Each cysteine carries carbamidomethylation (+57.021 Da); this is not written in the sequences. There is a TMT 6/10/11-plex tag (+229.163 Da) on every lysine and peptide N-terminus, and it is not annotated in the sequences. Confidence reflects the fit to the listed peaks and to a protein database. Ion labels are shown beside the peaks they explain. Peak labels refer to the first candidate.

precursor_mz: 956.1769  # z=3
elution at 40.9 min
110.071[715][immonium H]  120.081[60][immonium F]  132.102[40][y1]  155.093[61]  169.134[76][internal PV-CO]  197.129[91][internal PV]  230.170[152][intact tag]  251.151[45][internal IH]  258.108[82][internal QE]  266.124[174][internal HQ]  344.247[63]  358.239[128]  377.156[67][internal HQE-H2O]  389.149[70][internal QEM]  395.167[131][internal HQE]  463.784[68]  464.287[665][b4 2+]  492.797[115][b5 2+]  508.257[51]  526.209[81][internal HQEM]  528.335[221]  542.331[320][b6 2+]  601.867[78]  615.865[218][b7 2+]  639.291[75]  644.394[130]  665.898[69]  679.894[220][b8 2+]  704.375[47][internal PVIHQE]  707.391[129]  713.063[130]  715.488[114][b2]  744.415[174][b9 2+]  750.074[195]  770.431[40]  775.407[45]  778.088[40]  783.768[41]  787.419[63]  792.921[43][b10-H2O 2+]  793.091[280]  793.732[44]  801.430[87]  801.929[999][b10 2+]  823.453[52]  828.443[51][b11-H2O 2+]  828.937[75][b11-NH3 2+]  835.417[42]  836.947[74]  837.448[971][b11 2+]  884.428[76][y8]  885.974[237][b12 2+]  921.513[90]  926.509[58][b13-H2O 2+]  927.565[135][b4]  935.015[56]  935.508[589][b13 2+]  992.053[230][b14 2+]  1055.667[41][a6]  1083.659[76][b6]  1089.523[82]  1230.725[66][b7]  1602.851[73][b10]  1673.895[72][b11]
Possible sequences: {"QKPDGVFQEDAPVIHQEMIGGL": "99%"}
Chemical formula: C122[13C]8H206N30[15N]2O38S
Bonds covered: 13 of 21
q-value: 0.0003
Protein: Complement C3 (C3, P01024)
Protein's organism: Homo sapiens
Residues the ladder does not order: Q1-K2, P3-D4, H15-G21

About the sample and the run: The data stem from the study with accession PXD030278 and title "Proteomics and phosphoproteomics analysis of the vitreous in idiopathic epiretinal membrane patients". The sample is from Homo sapiens. The sample: material: vitreous humor. Digestion enzyme: trypsin. Data were collected with HCD fragmentation on Orbitrap Exploris 480.